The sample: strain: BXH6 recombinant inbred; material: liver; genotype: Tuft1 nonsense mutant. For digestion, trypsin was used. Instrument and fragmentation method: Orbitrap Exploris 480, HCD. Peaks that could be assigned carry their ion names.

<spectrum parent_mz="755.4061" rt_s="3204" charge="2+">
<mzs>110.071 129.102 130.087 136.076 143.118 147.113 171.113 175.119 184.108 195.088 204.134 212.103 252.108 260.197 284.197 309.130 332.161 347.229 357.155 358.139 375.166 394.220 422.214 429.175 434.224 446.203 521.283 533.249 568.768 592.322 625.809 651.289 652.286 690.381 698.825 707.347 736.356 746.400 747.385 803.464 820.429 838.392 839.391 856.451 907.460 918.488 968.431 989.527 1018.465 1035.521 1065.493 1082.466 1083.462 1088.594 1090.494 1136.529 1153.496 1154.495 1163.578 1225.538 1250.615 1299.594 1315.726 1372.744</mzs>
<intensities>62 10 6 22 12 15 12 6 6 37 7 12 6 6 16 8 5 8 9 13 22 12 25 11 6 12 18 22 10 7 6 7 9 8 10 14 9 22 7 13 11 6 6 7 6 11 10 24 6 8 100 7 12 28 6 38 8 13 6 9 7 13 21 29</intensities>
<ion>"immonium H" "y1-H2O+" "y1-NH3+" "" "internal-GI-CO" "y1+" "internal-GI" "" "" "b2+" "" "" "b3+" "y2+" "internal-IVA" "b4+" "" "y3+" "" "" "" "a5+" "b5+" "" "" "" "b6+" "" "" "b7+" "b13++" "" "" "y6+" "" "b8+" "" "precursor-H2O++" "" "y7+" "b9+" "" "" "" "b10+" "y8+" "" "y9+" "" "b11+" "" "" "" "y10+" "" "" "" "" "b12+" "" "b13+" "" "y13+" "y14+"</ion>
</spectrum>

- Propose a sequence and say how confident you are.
  HGGGIVADLSQQSLK
How sure: confident
Likely also present: NPYAPTMHFNYR (2+), giving y1+ 175.119, b2+ 212.103, b3+ 375.166, b4+ 446.203, y5+ 736.356, y8+ 1065.493, y9+ 1136.529, y10+ 1299.594